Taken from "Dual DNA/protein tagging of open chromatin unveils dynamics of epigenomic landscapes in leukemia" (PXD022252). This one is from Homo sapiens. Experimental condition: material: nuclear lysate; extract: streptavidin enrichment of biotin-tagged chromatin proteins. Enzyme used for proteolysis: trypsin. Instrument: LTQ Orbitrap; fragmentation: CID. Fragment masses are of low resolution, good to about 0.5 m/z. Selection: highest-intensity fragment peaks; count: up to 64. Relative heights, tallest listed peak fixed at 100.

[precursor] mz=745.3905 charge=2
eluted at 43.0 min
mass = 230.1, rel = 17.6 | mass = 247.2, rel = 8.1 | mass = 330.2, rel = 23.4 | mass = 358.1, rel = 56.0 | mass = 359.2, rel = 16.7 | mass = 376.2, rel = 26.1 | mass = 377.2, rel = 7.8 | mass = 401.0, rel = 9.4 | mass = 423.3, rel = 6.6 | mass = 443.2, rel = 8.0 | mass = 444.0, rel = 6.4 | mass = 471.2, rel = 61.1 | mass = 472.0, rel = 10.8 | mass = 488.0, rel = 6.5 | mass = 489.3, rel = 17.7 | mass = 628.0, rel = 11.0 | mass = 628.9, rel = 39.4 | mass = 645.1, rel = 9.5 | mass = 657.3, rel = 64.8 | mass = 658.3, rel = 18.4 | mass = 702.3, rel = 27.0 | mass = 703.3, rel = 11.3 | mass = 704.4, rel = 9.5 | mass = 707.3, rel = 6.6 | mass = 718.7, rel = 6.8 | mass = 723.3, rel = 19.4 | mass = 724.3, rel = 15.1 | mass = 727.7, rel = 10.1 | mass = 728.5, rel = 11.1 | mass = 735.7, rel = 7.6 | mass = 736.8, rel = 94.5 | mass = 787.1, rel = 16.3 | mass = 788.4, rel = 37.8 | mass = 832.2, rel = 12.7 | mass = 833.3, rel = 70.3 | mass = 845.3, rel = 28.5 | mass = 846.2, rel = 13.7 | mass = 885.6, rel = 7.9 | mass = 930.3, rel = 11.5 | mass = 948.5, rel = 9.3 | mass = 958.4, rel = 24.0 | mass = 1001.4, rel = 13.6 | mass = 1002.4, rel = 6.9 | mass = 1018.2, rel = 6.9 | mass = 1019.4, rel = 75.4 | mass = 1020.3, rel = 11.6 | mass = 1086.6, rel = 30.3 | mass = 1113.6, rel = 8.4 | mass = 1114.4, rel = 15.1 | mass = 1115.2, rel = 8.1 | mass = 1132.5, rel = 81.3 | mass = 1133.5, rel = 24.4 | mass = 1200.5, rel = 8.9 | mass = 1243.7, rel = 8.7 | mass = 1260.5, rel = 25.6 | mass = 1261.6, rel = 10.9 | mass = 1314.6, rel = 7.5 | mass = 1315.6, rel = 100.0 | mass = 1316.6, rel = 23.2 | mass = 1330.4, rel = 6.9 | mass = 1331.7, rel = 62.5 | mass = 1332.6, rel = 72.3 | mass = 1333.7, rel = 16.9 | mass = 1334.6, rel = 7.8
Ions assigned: 645.1 = y5 | 702.3 = y6 +G | 833.3 = y7 +M | 1019.4 = y8 +W | 1132.5 = y9 +L | 358.1 = b1 +[TMT6plex]-Q | 471.2 = b2 +L | 657.3 = b3 +W | 788.4 = b4 +M | 845.3 = b5 +G | 958.4 = b6 +L | 1086.6 = b7 +Q | 1200.5 = b8 +N | 1315.6 = b9 +D | 1001.4 = y8-H2O | 1114.4 = y9-H2O | 330.2 = a1 | 443.2 = a2 | 736.8 = p-H2O²⁺ | 359.2 = b1 iso1 | 472.0 = b2 iso1 | 658.3 = b3 iso1 | 703.3 = y6 iso1 | 846.2 = b5 iso1 | 1020.3 = y8 iso1 | 1133.5 = y9 iso1 | 1316.6 = b9 iso1
Peptide candidates:
1. [TMT6plex]-QLWMGLQNDR	very strong
PTMs: a TMT 6/10/11-plex tag on the N-terminus
Error: -3.1 ppm
Explained intensity: 64%
Bonds covered: 9 of 9
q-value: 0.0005
Source protein: Autophagy protein 5 (ATG5, Q9H1Y0)
Location: 152-161
Protein's organism: Homo sapiens
Precursor neutral mass: 1488.766 Da